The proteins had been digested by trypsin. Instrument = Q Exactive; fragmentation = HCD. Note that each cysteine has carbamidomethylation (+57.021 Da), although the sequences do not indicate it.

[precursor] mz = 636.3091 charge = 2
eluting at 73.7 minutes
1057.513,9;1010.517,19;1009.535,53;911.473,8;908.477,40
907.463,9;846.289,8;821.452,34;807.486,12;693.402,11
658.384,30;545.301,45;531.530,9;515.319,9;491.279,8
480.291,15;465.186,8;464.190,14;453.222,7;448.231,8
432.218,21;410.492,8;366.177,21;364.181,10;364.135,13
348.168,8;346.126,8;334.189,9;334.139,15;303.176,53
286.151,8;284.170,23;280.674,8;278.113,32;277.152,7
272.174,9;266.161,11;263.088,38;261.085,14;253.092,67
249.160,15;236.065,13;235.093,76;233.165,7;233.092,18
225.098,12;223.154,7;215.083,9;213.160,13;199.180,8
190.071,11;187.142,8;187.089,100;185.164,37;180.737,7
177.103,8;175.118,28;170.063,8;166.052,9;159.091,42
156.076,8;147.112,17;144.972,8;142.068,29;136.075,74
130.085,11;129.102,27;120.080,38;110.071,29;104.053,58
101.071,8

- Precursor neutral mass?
  A neutral mass of 1270.604 Da follows from (m/z − 1.00728) × 2.

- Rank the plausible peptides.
  1) MMTSYIIEQR	almost certain

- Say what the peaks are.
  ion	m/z
imm. Q	101.071
imm. M	104.053
imm. Y	136.075
y1	175.118
a2	235.093
b2	263.088
y2-NH3	286.151
y2	303.176
b3-H2O	346.126
b3	364.135
y3	432.218
y4	545.301
y5	658.384
y6	821.452
y7	908.477
y8	1009.535

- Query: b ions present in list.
  b2 and b3.

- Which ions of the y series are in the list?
  y1, y2, y3, y4, y5, y6, y7 and y8.

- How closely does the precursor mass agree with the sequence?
  The expected m/z is 636.3098, making the error -1.0 ppm.

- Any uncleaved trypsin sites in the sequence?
  Zero.